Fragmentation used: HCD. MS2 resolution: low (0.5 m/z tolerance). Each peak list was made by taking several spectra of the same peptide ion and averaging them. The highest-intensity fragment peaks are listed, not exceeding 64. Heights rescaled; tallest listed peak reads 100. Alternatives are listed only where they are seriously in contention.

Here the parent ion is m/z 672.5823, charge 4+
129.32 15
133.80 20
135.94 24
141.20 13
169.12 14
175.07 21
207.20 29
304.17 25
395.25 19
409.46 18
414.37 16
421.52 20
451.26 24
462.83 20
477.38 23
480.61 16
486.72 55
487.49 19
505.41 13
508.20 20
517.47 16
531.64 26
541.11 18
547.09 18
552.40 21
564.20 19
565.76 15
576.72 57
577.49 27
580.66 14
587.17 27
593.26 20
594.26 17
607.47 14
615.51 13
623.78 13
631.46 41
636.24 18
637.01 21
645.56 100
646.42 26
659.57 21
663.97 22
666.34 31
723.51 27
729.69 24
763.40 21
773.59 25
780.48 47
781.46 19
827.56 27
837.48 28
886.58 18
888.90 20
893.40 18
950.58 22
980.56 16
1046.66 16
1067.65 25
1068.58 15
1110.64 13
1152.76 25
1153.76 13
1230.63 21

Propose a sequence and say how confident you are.
LDHARPHPIDHPAYSSLNNTFER
P(correct): 99%

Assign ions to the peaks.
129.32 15 ?
133.80 20 ?
135.94 24 imm(Y)
141.20 13 ?
169.12 14 ?
175.07 21 y1
207.20 29 ?
304.17 25 y2
395.25 19 ?
409.46 18 ?
414.37 16 b7 2+
421.52 20 ?
451.26 24 y3
462.83 20 b8 2+
477.38 23 ?
480.61 16 ?
486.72 55 b13 3+
487.49 19 ?
505.41 13 ?
508.20 20 ?
517.47 16 ?
531.64 26 ?
541.11 18 ?
547.09 18 ?
552.40 21 y4
564.20 19 ?
565.76 15 ?
576.72 57 b10 2+
577.49 27 ?
580.66 14 ?
587.17 27 ?
593.26 20 b5
594.26 17 ?
607.47 14 ?
615.51 13 ?
623.78 13 ?
631.46 41 ?
636.24 18 ?
637.01 21 ?
645.56 100 b11 2+
646.42 26 ?
659.57 21 ?
663.97 22 ?
666.34 31 y5
723.51 27 ?
729.69 24 b13 2+
763.40 21 y6-NH3
773.59 25 ?
780.48 47 y6
781.46 19 y6 M+1
827.56 27 b7
837.48 28 ?
886.58 18 ?
888.90 20 ?
893.40 18 y7
950.58 22 ?
980.56 16 y8
1046.66 16 ?
1067.65 25 y9
1068.58 15 ?
1110.64 13 ?
1152.76 25 b10 or y20-H2O 2+
1153.76 13 ?
1230.63 21 y10

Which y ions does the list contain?
y1, y2, y3, y4, y5, y6, y7, y8, y9 and y10.

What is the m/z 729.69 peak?
m/z 729.69: b13 2+, the first 13 residues (LDHARPHPIDHPA), charge 2+.

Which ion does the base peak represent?
The identity of the m/z 645.56 peak is b11 2+: the first 11 residues (LDHARPHPIDH), charge 2+.